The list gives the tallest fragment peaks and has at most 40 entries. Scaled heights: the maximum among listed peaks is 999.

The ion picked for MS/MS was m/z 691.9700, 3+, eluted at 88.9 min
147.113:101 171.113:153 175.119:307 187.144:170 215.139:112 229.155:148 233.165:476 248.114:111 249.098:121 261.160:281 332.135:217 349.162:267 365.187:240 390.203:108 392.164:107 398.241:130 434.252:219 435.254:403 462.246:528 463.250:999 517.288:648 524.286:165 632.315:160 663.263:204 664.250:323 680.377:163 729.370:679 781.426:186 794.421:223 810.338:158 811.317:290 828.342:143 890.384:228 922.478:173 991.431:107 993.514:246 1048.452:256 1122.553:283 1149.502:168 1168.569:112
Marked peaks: none made
Assignment: no confident match

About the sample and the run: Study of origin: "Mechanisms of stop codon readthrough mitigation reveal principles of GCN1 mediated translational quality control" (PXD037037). The study's record names Caenorhabditis elegans and Homo sapiens. Peptides were produced with trypsin as the protease. For these measurements the instrument was Q Exactive HF and fragmentation was done by HCD.